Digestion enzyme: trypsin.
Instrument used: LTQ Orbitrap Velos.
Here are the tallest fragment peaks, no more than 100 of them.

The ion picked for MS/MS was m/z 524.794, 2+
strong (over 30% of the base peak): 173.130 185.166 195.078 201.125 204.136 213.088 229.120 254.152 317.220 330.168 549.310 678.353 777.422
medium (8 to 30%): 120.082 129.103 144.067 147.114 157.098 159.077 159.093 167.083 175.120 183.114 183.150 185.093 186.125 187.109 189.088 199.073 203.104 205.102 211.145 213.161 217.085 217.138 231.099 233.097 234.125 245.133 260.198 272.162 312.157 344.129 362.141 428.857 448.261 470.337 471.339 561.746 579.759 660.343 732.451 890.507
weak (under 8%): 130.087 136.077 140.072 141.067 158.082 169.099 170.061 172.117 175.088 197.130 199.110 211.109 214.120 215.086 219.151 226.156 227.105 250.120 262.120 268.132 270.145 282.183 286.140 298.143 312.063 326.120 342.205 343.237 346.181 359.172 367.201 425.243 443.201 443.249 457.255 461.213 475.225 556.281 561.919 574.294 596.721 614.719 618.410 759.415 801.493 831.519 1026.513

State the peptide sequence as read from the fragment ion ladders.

The neutral mass calculated from the precursor m/z 524.794 and charge 2+ is 1047.573 Da.

With water plus a proton (19.018) as the starting point, the y ladder from the C-terminus reads:
y1 147.114: +128.096 = K
y2 204.136: +57.022 = G
y3 317.220: +113.084 = L/I
y4 448.261: +131.041 = M
y5 549.310: +101.049 = T
y6 678.353: +129.043 = E
y7 777.422: +99.069 = V
y8 890.507: +113.085 = L/I
Last y ion to MH+: 158.07 = possibly A + S, or G + T (order not shown)

Stepping through the b ions from the N-terminus, beginning from a proton (1.007):
b2 159.077: +158.070 = possibly A + S, or G + T (order not shown)
b3 272.162: +113.085 = L/I

Together the steps give [158.070]LVETMLGK, with each open stretch written as its mass. Read L as L or I.

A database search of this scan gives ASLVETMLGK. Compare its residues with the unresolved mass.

158.070: AS, 158.069 by calculation
The peptide's calculated mass is 1047.563 Da.

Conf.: near certain
Peak identities:
147.114  y1 +K
204.136  y2 +G
317.220  y3 +L
448.261  y4 +M
549.310  y5 +T
678.353  y6 +E
777.422  y7 +V
890.507  y8 +L
159.077  b2 +AS
272.162  b3 +L
129.103  y1-H2O
130.087  y1-NH3
186.125  y2-H2O
187.109  y2-NH3
660.343  y6-H2O
759.415  y7-H2O
141.067  b2-H2O
254.152  b3-H2O
312.157  int. VET-H2O
330.168  int. VET
342.205  int. LVE
344.129  int. ETM-H2O
346.181  int. TML
362.141  int. ETM
443.249  int. LVET
475.225  int. ETML